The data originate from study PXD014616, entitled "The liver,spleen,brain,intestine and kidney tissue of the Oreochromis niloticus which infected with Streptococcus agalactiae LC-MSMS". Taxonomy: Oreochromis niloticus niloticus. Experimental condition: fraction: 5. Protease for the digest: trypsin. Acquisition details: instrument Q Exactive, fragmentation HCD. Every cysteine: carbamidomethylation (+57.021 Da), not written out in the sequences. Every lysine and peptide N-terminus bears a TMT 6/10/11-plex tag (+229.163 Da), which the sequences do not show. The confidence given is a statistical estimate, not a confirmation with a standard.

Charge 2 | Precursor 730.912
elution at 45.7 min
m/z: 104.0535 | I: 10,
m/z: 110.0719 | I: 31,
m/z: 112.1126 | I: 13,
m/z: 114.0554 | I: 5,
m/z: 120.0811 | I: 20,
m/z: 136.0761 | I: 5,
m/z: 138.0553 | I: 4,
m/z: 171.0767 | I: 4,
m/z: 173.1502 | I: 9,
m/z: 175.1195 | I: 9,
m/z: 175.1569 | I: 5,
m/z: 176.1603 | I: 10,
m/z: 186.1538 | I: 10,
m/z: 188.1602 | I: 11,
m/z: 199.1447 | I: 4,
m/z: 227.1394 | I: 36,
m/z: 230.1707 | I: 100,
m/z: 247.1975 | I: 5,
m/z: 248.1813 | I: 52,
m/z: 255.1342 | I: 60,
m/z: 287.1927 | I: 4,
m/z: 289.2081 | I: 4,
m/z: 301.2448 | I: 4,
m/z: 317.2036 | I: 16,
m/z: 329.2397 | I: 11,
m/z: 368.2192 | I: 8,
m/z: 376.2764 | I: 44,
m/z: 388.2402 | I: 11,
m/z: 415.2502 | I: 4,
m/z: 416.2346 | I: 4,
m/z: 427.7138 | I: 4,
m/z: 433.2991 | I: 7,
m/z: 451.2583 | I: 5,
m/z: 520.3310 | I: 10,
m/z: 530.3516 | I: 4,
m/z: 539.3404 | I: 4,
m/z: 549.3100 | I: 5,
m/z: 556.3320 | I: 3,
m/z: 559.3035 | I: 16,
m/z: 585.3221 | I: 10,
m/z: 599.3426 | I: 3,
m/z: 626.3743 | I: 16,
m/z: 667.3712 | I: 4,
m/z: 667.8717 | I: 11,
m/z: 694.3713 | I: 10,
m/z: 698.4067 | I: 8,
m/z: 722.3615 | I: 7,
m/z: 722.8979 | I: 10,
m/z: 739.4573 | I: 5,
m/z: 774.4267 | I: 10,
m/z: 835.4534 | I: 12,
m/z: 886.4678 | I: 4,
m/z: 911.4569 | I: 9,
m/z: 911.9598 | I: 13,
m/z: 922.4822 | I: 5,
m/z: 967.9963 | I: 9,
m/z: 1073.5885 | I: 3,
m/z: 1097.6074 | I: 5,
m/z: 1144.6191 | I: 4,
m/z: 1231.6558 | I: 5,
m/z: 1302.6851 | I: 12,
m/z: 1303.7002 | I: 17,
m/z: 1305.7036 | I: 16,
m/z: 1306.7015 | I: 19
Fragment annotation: 376.2764 (y1), 539.3404 (y2), 626.3743 (y3), 739.4573 (y4), 1073.5885 (y7), 1144.6191 (y8), 317.2036 (b1), 388.2402 (b2), 559.3035 (b4), 722.3615 (b5), 835.4534 (b6), 922.4822 (b7), 289.2081 (a1), 694.3713 (a5), 136.0761 (immonium Y), 230.1707 (whole tag)
Best match: SAGNYISYK
ID confidence: confident
Modified residues: only the fixed ones | Matched intensity: 33% | Bond coverage: 7 of 8 | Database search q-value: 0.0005 | Protein: Si:dkey-93h22.7 (A0A669DKJ5) | Protein positions: 166-174 | Organism: Oreochromis niloticus | Precursor neutral mass: 1459.809 Da | Termini: one end was not made by the enzyme